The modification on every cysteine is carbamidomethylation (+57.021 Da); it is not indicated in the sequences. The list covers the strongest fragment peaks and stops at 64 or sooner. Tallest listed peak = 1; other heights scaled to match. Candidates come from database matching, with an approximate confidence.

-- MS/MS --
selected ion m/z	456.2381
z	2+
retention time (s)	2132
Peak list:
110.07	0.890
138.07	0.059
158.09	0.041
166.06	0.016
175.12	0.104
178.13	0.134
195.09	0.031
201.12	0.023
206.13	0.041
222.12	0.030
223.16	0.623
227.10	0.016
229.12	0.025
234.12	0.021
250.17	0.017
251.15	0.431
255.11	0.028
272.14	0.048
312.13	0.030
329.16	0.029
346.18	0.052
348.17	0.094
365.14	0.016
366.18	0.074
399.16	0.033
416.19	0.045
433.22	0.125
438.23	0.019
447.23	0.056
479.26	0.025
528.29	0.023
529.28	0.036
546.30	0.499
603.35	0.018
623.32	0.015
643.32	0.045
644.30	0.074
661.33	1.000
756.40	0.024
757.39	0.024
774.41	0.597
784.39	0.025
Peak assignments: 110.07 [H immonium], 158.09 [y1-NH3], 175.12 [y1], 201.12 [int LS], 223.16 [a2], 229.12 [int LD], 251.15 [b2], 272.14 [y2-NH3], 329.16 [y3-NH3], 346.18 [y3], 348.17 [b3-H2O], 366.18 [b3], 416.19 [y4-NH3], 433.22 [y4], 447.23 [prec-H2O^2+], 479.26 [b4], 528.29 [y5-H2O], 546.30 [y5], 623.32 [b6], 643.32 [y6-H2O], 644.30 [y6-NH3], 661.33 [y6], 756.40 [y7-H2O], 757.39 [y7-NH3], 774.41 [y7]
Match: HLDLSGNR (prob. 99%)
PTMs: none
Precursor mass error: -0.5 ppm
Intensity explained: 90%
Bonds covered: 7 of 7
Taxon: Homo sapiens
Neutral mass: 910.462 Da

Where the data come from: The sample comes from Homo sapiens. The experiment used HCD for fragmentation.